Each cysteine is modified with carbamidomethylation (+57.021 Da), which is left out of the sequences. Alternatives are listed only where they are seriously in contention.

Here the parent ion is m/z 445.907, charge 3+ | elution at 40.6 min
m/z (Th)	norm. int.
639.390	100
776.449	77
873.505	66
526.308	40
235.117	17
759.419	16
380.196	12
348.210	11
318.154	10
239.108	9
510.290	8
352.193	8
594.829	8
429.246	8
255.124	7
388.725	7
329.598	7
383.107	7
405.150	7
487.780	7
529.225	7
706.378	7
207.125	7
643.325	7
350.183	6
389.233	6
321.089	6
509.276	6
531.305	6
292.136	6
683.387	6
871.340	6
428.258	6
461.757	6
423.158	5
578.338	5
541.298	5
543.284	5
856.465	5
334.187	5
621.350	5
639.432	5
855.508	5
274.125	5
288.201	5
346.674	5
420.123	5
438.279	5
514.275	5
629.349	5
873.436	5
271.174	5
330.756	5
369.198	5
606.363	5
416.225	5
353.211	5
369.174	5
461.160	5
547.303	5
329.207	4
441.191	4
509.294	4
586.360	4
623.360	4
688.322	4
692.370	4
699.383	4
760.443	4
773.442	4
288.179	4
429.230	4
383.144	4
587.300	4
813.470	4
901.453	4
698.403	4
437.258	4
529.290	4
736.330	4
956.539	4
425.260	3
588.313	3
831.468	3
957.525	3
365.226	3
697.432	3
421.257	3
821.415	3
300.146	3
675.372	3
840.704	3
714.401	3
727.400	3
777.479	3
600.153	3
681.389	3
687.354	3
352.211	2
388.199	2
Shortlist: {"FDVTPHLTHLR": "99%"}
Modifications: none
Elemental formula: C61H94N18O16
Calculated monoisotopic mass: 1334.7095 Da
Intensity explained: 50%
Backbone bonds with an ion: 8 of 10
Neutral mass: 1334.699 Da
Order taken from the database: D2-V3, L10-R11
Peak assignments:
288.20 → y2
425.26 → y3
526.31 → y4
639.39 → y5
776.45 → y6
388.73 → y6++
873.51 → y7
437.26 → y7++
487.78 → y8++
594.83 → y10++
271.17 → y2-NH3
509.28 → y4-NH3
759.42 → y6-NH3
855.51 → y7-H2O
856.47 → y7-NH3
428.26 → y7-H2O++
956.54 → y8-H2O
957.53 → y8-NH3
207.13 → PH-CO internal
235.12 → PH internal

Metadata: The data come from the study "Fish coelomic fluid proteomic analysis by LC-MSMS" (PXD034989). The protease used was trypsin. Run on timsTOF Pro.